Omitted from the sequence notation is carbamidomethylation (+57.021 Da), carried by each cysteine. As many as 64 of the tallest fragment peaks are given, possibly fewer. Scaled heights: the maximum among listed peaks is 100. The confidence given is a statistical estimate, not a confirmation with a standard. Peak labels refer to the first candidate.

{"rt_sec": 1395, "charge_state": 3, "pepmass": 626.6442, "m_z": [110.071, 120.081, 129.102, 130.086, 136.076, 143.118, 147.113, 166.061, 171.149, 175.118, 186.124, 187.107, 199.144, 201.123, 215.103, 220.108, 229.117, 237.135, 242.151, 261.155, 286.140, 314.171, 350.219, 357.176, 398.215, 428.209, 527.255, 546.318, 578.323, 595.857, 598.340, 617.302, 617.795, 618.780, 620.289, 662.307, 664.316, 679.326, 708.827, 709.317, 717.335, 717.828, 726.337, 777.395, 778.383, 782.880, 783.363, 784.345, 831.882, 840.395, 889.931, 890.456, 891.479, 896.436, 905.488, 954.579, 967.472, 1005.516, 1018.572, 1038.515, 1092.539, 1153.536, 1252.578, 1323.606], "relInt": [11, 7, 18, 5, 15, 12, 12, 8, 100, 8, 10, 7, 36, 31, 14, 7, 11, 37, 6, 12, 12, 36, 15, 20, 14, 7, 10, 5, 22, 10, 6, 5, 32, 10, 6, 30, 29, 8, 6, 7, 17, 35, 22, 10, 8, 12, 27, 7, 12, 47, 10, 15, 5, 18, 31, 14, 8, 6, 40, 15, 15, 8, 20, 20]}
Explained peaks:
m/z 147.11: y1 +K
m/z 261.16: y2 +N
m/z 398.22: y3 +H
m/z 527.26: y4 +E
m/z 664.32: y5 +H
m/z 777.40: y6 +I
m/z 1005.52: y8 +DL
m/z 1092.54: y9 +S
m/z 1252.58: y10 +C
m/z 1323.61: y11 +A
m/z 662.31: y11++
m/z 726.34: y12++ +Q
m/z 782.88: y13++ +I
m/z 840.40: y14++ +D
m/z 889.93: y15++ +V
m/z 199.14: b2 +VV
m/z 314.17: b3 +D
m/z 129.10: y1-H2O
m/z 130.09: y1-NH3
m/z 617.80: y10-H2O++
m/z 717.34: y12-H2O++
m/z 717.83: y12-NH3++
m/z 831.88: y14-NH3++
m/z 171.15: a2
m/z 187.11: int. VD-CO
m/z 201.12: int. DI-CO
m/z 215.10: int. VD
m/z 229.12: int. DI
m/z 242.15: int. IQ
m/z 357.18: int. DIQ
m/z 110.07: Imm-H
Interpretation: VVDIQACSDLIHEHNK
Confidence: 99%
Elemental formula: C79H128N24O27S | Intensity explained: 61%

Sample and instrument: The origin of the sample is Scophthalmus maximus. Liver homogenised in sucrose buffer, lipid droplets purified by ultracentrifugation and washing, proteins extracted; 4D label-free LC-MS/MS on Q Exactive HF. Sample conditions: material: liver lipid droplets; time: 48 hours post-injection; treatment: PBS injection (control). Digestion: trypsin. The spectra come from Q Exactive HF, and fragmentation was by HCD.